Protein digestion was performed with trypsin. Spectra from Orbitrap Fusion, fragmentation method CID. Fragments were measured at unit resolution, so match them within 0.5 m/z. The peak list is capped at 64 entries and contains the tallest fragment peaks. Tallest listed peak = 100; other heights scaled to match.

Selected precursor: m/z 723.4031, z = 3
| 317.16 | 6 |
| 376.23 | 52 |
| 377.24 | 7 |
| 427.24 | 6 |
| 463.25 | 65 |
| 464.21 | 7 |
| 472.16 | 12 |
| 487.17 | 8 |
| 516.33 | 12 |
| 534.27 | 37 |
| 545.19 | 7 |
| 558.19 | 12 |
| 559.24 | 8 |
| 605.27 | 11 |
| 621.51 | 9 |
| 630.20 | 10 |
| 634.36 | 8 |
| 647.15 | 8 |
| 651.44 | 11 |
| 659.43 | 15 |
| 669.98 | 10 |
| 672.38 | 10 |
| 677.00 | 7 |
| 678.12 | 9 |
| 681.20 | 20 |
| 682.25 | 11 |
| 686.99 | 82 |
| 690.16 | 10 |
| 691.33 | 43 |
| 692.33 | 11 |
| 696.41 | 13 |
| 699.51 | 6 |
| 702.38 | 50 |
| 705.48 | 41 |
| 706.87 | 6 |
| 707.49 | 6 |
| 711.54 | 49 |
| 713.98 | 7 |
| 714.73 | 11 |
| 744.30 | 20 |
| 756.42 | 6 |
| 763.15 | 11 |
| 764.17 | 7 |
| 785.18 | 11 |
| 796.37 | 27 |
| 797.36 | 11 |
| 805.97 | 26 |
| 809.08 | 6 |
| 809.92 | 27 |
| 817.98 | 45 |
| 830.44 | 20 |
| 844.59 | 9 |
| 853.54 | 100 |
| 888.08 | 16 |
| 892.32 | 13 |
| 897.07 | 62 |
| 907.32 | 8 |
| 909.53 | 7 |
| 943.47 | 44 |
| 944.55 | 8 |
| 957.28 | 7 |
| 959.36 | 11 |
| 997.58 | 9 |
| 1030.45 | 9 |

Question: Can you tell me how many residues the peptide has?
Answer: 15 residues in total.

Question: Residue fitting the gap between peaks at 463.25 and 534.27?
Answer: Spacing 71.02 -> alanine (A), residue mass 71.04.

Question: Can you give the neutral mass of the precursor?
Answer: 2167.187 Da, which is the difference m/z − 1.00728 multiplied by 3.

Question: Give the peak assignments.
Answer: 317.16 -> b1+, 376.23 -> y1+, 377.24 -> y1+ isotope, 427.24 -> b2-H2O+, 463.25 -> y2+, 464.21 -> y2+ isotope, 472.16 -> b6++, 534.27 -> y3+, 621.51 -> b9-H2O++, 630.20 -> b9++, 669.98 -> y10++, 681.20 -> y4+, 682.25 -> y4+ isotope, 686.99 -> b10++, 744.30 -> b11++, 796.37 -> y5+, 797.36 -> y5+ isotope, 817.98 -> b12++, 830.44 -> b5+, 844.59 -> b13-H2O++, 853.54 -> b13++, 888.08 -> b14-H2O++, 897.07 -> b14++, 909.53 -> y6+, 943.47 -> b6+, 944.55 -> b6+ isotope, 1030.45 -> b7+

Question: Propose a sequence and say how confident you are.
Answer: (+229.16)-SQNTK(+42.01)ISTQLDFASK(+229.16) (confidence 99%)

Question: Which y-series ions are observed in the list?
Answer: y1, y2, y3, y4, y5, y6 and y10.

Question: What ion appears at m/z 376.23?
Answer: The peak at m/z 376.23 is y1+: the last residue (K), charge 1+.